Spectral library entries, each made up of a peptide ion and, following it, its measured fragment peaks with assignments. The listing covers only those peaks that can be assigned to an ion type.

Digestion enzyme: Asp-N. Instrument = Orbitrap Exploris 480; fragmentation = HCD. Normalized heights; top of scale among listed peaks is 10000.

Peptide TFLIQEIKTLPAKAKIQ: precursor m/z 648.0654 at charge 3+
<pre>
120.081 <3074> "immonium F"
130.050 <781> "y1-NH3"
147.077 <1584> "y1"
221.129 <10000> "a2"
249.124 <6426> "b2"
260.163 <737> "y2"
362.208 <2498> "b3"
371.194 <1226> "internal-IQE"
378.243 <2676> "y7^2"
388.257 <833> "y3"
459.294 <989> "y4"
484.275 <681> "internal-LIQE"
496.324 <875> "internal-PAKAK"
549.357 <735> "y10^2"
587.388 <1056> "y5"
609.410 <1129> "internal-PAKAKI"
658.424 <692> "y6"
670.418 <947> "y12^2"
734.450 <1593> "y13^2"
734.954 <1696> "y13^2+i"
755.479 <4668> "y7"
790.994 <1003> "y14^2"
847.533 <1830> "y15^2"
969.611 <1060> "y9"
1097.709 <994> "y10"
</pre>
Est. probability: 0.99

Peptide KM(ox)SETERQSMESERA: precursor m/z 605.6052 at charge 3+
<pre>
212.140 <1061> "b2-CH4SO"
246.156 <415> "y2"
462.231 <865> "y4"
547.257 <745> "b9^2"
584.272 <4910> "precursor-CH4SO^3"
591.276 <707> "y5"
599.603 <485> "precursor-H2O^3"
599.930 <3186> "precursor-NH3^3"
662.305 <1486> "y11^2"
722.316 <528> "b6"
726.824 <930> "y12^2"
761.338 <565> "y13-H2O^2"
761.828 <706> "y13-NH3^2"
770.340 <10000> "y13^2"
811.858 <8760> "y14-CH4SO^2"
834.853 <412> "y14-H2O^2"
843.857 <4084> "y14^2"
</pre>
Est. probability: 0.99

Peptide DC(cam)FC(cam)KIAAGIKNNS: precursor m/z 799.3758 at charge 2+
<pre>
120.081 <5282> "immonium F"
229.093 <2127> "internal-NN"
276.065 <10000> "b2"
289.134 <6713> "internal-C(cam)K"
308.107 <2117> "internal-C(cam)F"
313.187 <2301> "internal-IAAG"
317.111 <2462> "y3-NH3"
334.137 <1725> "y3"
413.251 <2080> "internal-GIKN"
423.133 <4713> "b3"
436.202 <2293> "internal-FC(cam)K"
462.231 <7359> "y4"
555.172 <1890> "a4"
583.164 <4433> "b4"
632.338 <3471> "y6"
686.350 <2146> "y7-NH3"
703.374 <2988> "y7"
733.359 <2187> "y13-NH3^2"
757.388 <2543> "y8-NH3"
774.412 <2646> "y8"
790.867 <2165> "precursor-NH3^2"
806.333 <3292> "b6-H2O"
824.342 <6904> "b6"
887.498 <3943> "y9"
895.386 <3342> "b7"
966.419 <2130> "b8"
1015.590 <2066> "y10"
1023.438 <3366> "b9"
1136.526 <3792> "b10"
1175.611 <2679> "y11"
1322.686 <1744> "y12"
</pre>
Est. probability: 0.99

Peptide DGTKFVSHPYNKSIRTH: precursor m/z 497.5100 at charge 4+
<pre>
120.081 <1295> "immonium F"
156.077 <2466> "y1"
225.098 <1251> "internal-SH"
233.129 <2382> "internal-PY-CO"
261.124 <1549> "internal-PY"
307.176 <1715> "y5^2"
372.537 <6016> "y9^3"
413.226 <1663> "y3"
468.751 <2262> "y16^4"
469.003 <2781> "y16^4+i"
493.257 <2102> "precursor-NH3^4"
493.506 <1138> "precursor-NH3^4+i"
509.775 <2256> "y8^2"
526.310 <2520> "y4"
549.790 <1409> "y9-NH3^2"
558.301 <10000> "y9^2"
571.978 <1656> "y14^3"
613.341 <5869> "y5"
648.338 <956> "b6"
670.348 <1724> "y11^2"
717.360 <1859> "b7-H2O"
719.881 <1399> "y12^2"
735.367 <2781> "b7"
741.437 <1461> "y6"
793.417 <1267> "y13^2"
793.917 <1344> "y13^2+i"
855.482 <1895> "y7"
872.428 <1648> "b8"
1115.591 <1456> "y9"
</pre>
Est. probability: 0.99